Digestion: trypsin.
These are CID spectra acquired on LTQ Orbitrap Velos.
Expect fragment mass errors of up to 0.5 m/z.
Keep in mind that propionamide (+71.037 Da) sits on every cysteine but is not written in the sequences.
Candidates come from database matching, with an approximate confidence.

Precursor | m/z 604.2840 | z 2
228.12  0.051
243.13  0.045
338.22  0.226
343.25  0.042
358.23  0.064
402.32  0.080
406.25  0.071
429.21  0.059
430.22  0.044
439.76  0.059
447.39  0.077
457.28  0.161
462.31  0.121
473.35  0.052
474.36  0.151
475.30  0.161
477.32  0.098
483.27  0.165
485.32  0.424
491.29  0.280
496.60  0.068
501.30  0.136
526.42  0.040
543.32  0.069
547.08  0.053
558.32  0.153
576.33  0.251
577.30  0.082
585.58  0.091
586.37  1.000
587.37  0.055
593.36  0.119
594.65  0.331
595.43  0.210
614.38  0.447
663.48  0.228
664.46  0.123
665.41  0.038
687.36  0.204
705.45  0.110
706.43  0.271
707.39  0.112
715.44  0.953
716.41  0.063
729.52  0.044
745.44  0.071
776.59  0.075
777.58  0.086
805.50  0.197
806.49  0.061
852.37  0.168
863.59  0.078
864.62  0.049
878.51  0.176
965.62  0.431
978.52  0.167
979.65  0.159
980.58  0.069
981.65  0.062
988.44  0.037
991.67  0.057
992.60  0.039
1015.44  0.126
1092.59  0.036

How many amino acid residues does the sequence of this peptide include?
It contains 9 residues.

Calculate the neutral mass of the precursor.
Multiplying (m/z − 1.00728) by 2 gives a neutral mass of 1206.553 Da.

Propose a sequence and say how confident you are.
ELSYTEFYR (99%)

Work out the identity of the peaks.
y2 at 338.22; y3 at 485.32; y4 at 614.38; y5 at 715.44; y5^2 at 358.23; y6 at 878.51; y6^2 at 439.76; y7 at 965.62; y7^2 at 483.27; b2 at 243.13; y7-18^2 at 474.36; b4-18 at 475.30; b5-18 at 576.33; b6-18 at 705.45; b7-18 at 852.37; b8-18 at 1015.44; b5-18 iso1 at 577.30; y5 iso1 at 716.41